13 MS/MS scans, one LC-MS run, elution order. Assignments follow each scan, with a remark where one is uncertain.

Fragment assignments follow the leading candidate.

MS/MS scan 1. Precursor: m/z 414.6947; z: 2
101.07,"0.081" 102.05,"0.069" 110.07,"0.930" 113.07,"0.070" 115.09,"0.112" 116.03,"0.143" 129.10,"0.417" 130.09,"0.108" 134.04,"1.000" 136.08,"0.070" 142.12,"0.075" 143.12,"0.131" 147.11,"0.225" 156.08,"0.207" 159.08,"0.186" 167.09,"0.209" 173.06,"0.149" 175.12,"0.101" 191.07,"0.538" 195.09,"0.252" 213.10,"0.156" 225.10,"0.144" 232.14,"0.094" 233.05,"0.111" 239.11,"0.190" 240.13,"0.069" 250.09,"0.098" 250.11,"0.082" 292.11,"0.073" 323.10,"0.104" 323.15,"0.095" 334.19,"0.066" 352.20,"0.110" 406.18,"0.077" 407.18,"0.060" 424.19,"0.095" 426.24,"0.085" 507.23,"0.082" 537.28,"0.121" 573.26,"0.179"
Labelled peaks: 134.04 [y_1], 191.07 [y_2], 292.11 [y_3], 352.20 [b_3], 537.28 [b_5], 116.03 [y_1-H2O], 173.06 [y_2-H2O], 334.19 [b_3-H2O], 406.18 [p-NH3++], 159.08 [int TG], 167.09 [int HG-CO], 195.09 [int HG], 239.11 [int TH], 323.15 [int HGQ], 424.19 [int THGQ], 101.07 [imm. Q], 110.07 [imm. H]
Proposed peptides: {"ITHGQTGD": 0.95}
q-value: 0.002
Protein: Filaggrin-2 (FLG2, Q5D862)

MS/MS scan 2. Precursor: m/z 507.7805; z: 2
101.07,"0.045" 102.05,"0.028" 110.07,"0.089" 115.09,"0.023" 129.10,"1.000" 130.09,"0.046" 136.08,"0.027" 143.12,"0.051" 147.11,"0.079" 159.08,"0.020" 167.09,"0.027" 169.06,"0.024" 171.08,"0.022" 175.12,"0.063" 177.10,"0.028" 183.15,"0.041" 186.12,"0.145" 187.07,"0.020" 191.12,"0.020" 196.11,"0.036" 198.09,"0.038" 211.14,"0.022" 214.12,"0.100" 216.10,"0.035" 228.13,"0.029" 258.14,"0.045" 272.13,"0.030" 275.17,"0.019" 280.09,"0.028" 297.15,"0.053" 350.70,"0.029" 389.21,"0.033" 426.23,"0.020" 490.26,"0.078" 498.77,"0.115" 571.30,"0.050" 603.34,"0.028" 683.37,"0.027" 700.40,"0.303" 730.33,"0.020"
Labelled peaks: 147.11 [y_1], 275.17 [y_2], 389.21 [y_3], 490.26 [y_4], 603.34 [y_5], 700.40 [y_6], 350.70 [y_6++], 187.07 [b_2], 129.10 [y_1-H2O], 130.09 [y_1-NH3], 258.14 [y_2-NH3], 683.37 [y_6-NH3], 169.06 [b_2-H2O], 297.15 [b_3-H2O], 102.05 [a_1], 159.08 [a_2], 498.77 [p-H2O++], 426.23 [int PITN], 101.07 [imm. Q]
Proposed peptides: {"EGKPITNQK": 0.99}
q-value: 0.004
Protein: Bleomycin hydrolase (BLMH, Q13867)

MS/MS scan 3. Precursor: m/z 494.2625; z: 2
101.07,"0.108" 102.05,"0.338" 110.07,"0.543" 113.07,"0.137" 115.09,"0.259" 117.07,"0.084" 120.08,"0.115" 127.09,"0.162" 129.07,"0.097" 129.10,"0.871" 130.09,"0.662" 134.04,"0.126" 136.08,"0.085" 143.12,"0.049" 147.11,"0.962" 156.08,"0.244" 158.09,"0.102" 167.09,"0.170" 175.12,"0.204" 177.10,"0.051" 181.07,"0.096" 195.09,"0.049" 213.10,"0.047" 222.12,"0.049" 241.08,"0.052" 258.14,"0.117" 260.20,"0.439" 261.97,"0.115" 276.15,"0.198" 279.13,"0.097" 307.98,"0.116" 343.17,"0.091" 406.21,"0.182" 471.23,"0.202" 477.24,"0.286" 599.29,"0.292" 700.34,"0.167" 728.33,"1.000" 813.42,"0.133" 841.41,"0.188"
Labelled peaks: 147.11 [y_1], 260.20 [y_2], 343.17 [b_2], 471.23 [b_3], 599.29 [b_4], 728.33 [b_5], 841.41 [b_6], 129.10 [y_1-H2O], 130.09 [y_1-NH3], 700.34 [a_5], 813.42 [a_6], 101.07 [imm. Q], 102.05 [imm. E]
Proposed peptides: {"[Carbamidomethyl]-REQQEIK": 0.55, "RE[Carbamidomethyl]QQEIK": 0.15, "another sequence or form": 0.30}
The peaks do not settle the modification site.

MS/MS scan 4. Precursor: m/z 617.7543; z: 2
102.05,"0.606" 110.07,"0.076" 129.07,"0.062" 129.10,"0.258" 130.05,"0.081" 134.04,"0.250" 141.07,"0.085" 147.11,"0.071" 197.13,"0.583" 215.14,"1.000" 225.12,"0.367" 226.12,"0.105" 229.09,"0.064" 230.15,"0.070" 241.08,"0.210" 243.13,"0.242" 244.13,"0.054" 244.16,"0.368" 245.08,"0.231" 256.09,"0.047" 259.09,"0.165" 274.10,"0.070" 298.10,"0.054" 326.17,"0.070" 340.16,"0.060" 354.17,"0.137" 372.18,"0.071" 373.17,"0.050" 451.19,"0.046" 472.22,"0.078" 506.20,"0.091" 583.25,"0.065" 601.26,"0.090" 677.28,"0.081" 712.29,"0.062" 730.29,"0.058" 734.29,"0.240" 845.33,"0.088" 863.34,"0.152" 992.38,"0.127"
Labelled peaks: 134.04 [y_1], 506.20 [y_4], 677.28 [y_6], 734.29 [y_7], 863.34 [y_8], 992.38 [y_9], 243.13 [b_2], 372.18 [b_3], 245.08 [y_2-H2O], 845.33 [y_8-H2O], 225.12 [b_2-H2O], 354.17 [b_3-H2O], 712.29 [b_7-NH3], 102.05 [a_1], 215.14 [a_2], 229.09 [int GGN], 241.08 [int EE-H2O], 244.13 [int KD], 259.09 [int EE], 373.17 [int KDE]
Proposed peptides: {"ELEEGGNKDED": 0.99}
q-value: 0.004
Protein: WAP four-disulfide core domain protein 12 (WFDC12, Q8WWY7)

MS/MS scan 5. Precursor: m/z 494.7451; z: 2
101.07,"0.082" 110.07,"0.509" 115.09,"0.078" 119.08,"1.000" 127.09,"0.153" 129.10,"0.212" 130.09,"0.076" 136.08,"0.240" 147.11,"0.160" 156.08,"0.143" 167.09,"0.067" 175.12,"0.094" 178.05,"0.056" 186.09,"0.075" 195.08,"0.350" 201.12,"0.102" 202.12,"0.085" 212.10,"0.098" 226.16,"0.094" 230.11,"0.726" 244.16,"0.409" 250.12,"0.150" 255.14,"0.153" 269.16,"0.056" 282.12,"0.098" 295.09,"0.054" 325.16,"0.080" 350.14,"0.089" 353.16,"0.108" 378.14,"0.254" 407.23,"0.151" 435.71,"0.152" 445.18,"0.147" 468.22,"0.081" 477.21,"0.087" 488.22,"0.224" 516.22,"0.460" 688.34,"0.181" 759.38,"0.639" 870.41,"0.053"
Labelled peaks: 147.11 [y_1], 244.16 [y_2], 407.23 [y_3], 688.34 [y_6], 759.38 [y_7], 230.11 [b_2], 129.10 [y_1-H2O], 130.09 [y_1-NH3], 226.16 [y_2-H2O], 870.41 [y_8-NH3], 435.71 [y_8-NH3++], 212.10 [b_2-H2O], 202.12 [a_2], 282.12 [int GSH], 353.16 [int AGSH], 445.18 [int GSHY], 101.07 [imm. Q], 110.07 [imm. H], 136.08 [imm. Y]
Proposed peptides: {"TQAGSHYPK": 0.99}
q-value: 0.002
Protein: Filaggrin-2 (FLG2, Q5D862)

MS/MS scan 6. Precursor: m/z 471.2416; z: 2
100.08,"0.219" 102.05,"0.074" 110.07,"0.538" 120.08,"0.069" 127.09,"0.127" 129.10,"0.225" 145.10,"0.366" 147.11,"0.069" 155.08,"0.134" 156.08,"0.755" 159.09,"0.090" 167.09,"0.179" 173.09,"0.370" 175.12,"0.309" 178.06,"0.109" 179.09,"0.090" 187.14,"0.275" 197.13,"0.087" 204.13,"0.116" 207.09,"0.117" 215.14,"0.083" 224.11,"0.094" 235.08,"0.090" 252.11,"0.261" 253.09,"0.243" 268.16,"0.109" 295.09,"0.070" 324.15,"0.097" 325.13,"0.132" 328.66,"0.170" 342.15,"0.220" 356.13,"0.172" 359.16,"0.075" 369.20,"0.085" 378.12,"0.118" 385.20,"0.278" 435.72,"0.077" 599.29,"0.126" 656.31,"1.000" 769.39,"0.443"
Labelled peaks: 175.12 [y_1], 369.20 [y_2], 599.29 [y_4], 656.31 [y_5], 328.66 [y_5++], 769.39 [y_6], 385.20 [y_6++], 435.72 [y_7++], 173.09 [b_2], 155.08 [b_2-H2O], 268.16 [b_3-H2O], 145.10 [a_2], 187.14 [int TL-CO], 197.13 [int TL-H2O], 215.14 [int TL], 102.05 [imm. E], 110.07 [imm. H]
Proposed peptides: {"ATLGETH[Carbamidomethyl]R": 0.75, "another sequence or form": 0.25}

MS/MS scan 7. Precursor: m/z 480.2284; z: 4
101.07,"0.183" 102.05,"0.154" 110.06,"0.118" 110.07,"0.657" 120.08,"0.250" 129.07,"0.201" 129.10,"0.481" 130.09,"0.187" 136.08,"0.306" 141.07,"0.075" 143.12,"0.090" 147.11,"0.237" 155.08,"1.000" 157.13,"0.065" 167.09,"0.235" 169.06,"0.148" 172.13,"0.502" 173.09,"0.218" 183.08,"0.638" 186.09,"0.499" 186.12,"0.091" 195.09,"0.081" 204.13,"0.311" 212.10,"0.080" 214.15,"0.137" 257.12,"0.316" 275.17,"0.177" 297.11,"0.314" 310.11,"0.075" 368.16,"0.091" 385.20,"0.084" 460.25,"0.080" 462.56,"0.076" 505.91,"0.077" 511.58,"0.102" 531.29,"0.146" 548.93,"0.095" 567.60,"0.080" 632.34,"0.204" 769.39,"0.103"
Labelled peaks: 147.11 [y_1], 204.13 [y_2], 275.17 [y_3], 460.25 [y_5], 531.29 [y_6], 632.34 [y_7], 769.39 [y_8], 385.20 [y_8++], 462.56 [y_13+++], 511.58 [y_14+++], 129.10 [y_1-H2O], 130.09 [y_1-NH3], 186.12 [y_2-H2O], 183.08 [b_2-H2O], 368.16 [b_4-H2O], 102.05 [a_1], 173.09 [a_2], 129.07 [int AG], 167.09 [int GH-CO], 186.09 [int GQ], 195.09 [int GH], 257.12 [int AGQ], 310.11 [int GHD], 101.07 [imm. Q], 110.07 [imm. H], 120.08 [imm. F]
Proposed peptides: {"EAGQFGHDIH[Carbamidomethyl]HTAGQAGK": 0.30, "EAGQFGH[Carbamidomethyl]DIHHTAGQAGK": 0.30, "[Carbamidomethyl]-EAGQFGHDIHHTAGQAGK": 0.05, "another sequence or form": 0.35}
The peaks do not settle the modification site.

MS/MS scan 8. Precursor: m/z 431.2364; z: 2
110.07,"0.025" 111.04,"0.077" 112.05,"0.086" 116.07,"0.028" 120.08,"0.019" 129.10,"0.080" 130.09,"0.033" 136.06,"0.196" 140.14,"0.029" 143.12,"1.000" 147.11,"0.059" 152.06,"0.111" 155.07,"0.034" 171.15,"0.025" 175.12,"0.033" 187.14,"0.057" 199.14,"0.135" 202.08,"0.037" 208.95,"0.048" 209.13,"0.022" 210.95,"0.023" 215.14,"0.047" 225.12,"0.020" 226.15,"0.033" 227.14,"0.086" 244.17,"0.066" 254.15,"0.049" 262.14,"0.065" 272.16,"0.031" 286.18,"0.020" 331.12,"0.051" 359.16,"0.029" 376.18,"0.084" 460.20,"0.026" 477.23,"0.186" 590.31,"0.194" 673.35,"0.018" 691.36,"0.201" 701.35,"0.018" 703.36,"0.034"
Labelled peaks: -
Proposed peptides: unidentified

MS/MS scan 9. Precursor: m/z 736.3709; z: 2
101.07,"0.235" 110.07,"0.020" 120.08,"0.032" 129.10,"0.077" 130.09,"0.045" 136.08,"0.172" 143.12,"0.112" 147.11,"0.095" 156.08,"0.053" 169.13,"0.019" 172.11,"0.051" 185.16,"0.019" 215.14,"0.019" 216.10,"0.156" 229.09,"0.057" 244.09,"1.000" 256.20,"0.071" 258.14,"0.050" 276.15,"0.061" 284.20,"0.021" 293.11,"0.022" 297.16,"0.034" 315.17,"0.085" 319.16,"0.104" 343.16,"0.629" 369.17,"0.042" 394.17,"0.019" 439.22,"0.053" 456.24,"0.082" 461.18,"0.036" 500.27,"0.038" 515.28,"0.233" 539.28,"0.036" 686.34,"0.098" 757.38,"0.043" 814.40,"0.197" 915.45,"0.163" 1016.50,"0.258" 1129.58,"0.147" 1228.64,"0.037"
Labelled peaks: 147.11 [y_1], 319.16 [y_3], 515.28 [y_5], 686.34 [y_7], 757.38 [y_8], 814.40 [y_9], 915.45 [y_10], 1016.50 [y_11], 1129.58 [y_12], 1228.64 [y_13], 244.09 [b_2], 343.16 [b_3], 456.24 [b_4], 129.10 [y_1-H2O], 130.09 [y_1-NH3], 539.28 [b_5-H2O], 101.07 [a_1], 216.10 [a_2], 315.17 [a_3], 215.14 [int LT], 369.17 [int PVGD]
Proposed peptides: {"[Carbamidomethyl]-ADVLTTGAGNPVGDK": 0.70, "another sequence or form": 0.30}

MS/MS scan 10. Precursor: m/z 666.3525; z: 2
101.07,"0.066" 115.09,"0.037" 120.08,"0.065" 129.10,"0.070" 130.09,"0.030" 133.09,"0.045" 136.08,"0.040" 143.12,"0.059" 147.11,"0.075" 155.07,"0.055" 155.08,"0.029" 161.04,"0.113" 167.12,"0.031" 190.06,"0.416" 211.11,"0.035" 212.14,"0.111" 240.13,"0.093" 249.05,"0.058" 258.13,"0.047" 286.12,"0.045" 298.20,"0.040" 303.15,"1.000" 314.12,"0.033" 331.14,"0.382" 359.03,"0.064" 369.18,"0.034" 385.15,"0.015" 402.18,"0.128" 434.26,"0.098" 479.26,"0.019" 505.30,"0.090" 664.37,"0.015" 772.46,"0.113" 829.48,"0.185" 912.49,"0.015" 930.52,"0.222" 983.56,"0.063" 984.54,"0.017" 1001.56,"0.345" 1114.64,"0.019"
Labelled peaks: 147.11 [y_1], 434.26 [y_4], 505.30 [y_5], 772.46 [y_8], 829.48 [y_9], 930.52 [y_10], 1001.56 [y_11], 1114.64 [y_12], 331.14 [b_2], 402.18 [b_3], 129.10 [y_1-H2O], 130.09 [y_1-NH3], 983.56 [y_11-H2O], 984.54 [y_11-NH3], 190.06 [a_1], 303.15 [a_2], 155.08 [int GP]
Proposed peptides: {"[Carbamidomethyl]-C[Carbamidomethyl]LATGPGIASTVK": 0.50, "another sequence or form": 0.50}

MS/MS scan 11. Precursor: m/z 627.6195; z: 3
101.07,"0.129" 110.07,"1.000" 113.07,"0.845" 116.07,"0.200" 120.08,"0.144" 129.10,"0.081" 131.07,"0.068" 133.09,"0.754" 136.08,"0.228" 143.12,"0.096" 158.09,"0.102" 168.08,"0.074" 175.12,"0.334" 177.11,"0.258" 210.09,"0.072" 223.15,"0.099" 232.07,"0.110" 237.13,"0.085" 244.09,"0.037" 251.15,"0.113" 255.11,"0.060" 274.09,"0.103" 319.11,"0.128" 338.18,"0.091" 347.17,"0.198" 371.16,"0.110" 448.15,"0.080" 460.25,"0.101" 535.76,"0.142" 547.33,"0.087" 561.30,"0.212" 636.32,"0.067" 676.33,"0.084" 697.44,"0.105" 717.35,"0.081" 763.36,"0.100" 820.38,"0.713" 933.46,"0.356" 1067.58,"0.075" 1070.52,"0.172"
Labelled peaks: 175.12 [y_1], 347.17 [y_3], 460.25 [y_4], 561.30 [y_5], 676.33 [y_6], 763.36 [y_7], 820.38 [y_8], 933.46 [y_9], 1070.52 [y_10], 535.76 [y_10++], 717.35 [y_13++], 319.11 [b_2], 448.15 [b_3], 158.09 [y_1-NH3], 255.11 [b_2-CH4SO], 223.15 [int HL-CO], 237.13 [int VH], 244.09 [int NE], 251.15 [int HL], 338.18 [int TVH], 110.07 [imm. H], 136.08 [imm. Y]
Proposed peptides: {"[Carbamidomethyl]-M[Oxidation]NEYTVHLGSDTLGDR": 0.70, "another sequence or form": 0.30}

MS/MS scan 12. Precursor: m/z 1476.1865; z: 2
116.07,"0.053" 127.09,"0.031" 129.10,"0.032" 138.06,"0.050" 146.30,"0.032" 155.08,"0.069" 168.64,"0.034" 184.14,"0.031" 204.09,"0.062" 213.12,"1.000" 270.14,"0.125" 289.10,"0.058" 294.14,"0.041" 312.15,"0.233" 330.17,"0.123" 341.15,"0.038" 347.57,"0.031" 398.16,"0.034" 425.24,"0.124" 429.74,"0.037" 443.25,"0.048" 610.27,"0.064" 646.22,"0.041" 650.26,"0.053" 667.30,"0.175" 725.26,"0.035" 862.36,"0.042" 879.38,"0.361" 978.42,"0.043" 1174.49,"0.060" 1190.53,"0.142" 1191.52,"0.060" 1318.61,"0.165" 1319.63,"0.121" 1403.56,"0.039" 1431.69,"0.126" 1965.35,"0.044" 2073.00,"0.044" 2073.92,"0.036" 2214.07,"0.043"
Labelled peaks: 116.07 [y_1], 213.12 [y_2], 270.14 [y_3], 667.30 [y_7], 879.38 [y_9], 1190.53 [y_12], 1318.61 [y_13], 1431.69 [y_14], 330.17 [b_3], 443.25 [b_4], 2073.00 [b_18], 862.36 [y_9-NH3], 312.15 [b_3-H2O], 425.24 [b_4-H2O], 127.09 [int GP-CO], 155.08 [int GP], 289.10 [int C[Carbamidomethyl]Q], 341.15 [int PEN], 398.16 [int GPEN]
Proposed peptides: {"EVTIC[Carbamidomethyl]QNNEDFAVLKPVDPDGPENGPP": 0.90}
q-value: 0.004
Protein: Desmocollin-1 (DSC1, Q08554)

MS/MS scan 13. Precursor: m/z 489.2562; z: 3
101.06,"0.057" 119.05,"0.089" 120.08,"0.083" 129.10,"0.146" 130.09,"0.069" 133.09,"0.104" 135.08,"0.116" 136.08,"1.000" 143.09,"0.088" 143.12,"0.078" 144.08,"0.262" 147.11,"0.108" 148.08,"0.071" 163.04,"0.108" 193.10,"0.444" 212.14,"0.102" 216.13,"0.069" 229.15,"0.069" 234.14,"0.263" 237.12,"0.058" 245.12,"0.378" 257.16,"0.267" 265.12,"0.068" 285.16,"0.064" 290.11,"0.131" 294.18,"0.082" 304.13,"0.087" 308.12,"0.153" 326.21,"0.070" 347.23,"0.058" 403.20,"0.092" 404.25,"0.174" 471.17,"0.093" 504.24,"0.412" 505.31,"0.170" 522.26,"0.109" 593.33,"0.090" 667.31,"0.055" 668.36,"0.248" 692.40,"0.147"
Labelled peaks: 147.11 [y_1], 234.14 [y_2], 347.23 [y_3], 404.25 [y_4], 668.36 [y_6], 308.12 [b_2], 522.26 [b_4], 129.10 [y_1-H2O], 130.09 [y_1-NH3], 216.13 [y_2-H2O], 290.11 [b_2-H2O], 403.20 [b_3-H2O], 504.24 [b_4-H2O], 667.31 [b_5-H2O], 193.10 [a_1], 237.12 [int TY-CO], 265.12 [int TY], 136.08 [imm. Y]
Proposed peptides: {"[Carbamidomethyl]-YSLTYIYTGLSK": 0.70, "another sequence or form": 0.30}

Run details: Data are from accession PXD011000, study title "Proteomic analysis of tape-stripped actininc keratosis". Sample origin: Homo sapiens. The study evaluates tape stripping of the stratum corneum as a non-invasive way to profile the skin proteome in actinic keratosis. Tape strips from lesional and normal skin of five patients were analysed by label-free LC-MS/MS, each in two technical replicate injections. Experimental condition: material: tape-stripped skin stratum corneum; clinical group: normal skin. enzyme=trypsin. MS/MS on Q Exactive, fragmentation by HCD.